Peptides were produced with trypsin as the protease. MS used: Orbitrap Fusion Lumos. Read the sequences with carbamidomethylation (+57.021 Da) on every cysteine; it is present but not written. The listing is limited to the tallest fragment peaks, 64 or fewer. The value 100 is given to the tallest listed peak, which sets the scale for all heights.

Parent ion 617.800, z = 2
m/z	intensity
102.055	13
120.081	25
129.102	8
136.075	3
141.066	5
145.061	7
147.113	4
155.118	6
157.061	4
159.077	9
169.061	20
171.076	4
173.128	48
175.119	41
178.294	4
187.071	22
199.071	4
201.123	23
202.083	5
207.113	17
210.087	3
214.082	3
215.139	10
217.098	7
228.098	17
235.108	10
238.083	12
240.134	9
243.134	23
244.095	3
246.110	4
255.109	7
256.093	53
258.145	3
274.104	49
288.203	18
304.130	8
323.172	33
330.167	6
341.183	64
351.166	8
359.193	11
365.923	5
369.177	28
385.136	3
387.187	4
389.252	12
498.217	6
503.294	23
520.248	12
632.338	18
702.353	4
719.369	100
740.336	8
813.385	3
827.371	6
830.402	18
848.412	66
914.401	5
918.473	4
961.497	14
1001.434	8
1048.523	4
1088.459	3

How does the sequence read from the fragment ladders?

A neutral mass of 1233.585 Da follows from the precursor at m/z 617.800 with charge 2+.

The y series goes from the C-terminus, and its starting value is water plus a proton (19.018):
y1 175.119: +156.101 = R
y2 288.203: +113.084 = L/I
y3 389.252: +101.049 = T
y4 503.294: +114.042 = N
y5 632.338: +129.044 = E
y6 719.369: +87.031 = S
y7 848.412: +129.043 = E
y8 961.497: +113.085 = L/I
y9 1048.523: +87.026 = S
Gap from the last y ion to MH+: 186.07 = maybe W, or A + D, or E + G; order not shown

The b-ion series, read from the N-terminus, with a start of 1.007 (one proton):
b? 187.071: +186.064 = maybe W, or A + D, or E + G; order not shown
b? 274.104: +87.033 = S
b? 387.187: +113.083 = L/I

These steps get as far as [186.064 Da]SLESENTLR, leaving the gaps open. Mass does not tell L from I, so L stands for either.

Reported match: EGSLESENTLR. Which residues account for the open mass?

186.064 Da is EG, whose residues add up to 186.064.
Whole peptide: calculated 1233.584 Da, measured 1233.585.

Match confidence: 99%
Interpreted peaks: y6 = 719.369 | y7 = 848.412 | b3-H2O = 256.093 | b3 = 274.104 | internal SL-CO = 173.128 | y1 = 175.119 | b4-H2O = 369.177 | internal LE = 243.134 | y4 = 503.294 | internal SL = 201.123 | b2 = 187.071 | b2-H2O = 169.061 | y5 = 632.338 | y2 = 288.203 | y7-H2O = 830.402 | y8 = 961.497 | a1 = 102.055 | y3 = 389.252 | a4 = 359.193 | internal TL = 215.139 | internal GSL-H2O = 240.134 | a2 = 159.077 | internal GS = 145.061 | internal SLE = 330.167 | b5-H2O = 498.217 | a3 = 246.110 | y9 = 1048.523 | b4 = 387.187 | internal GSL = 258.145 | internal EN = 244.095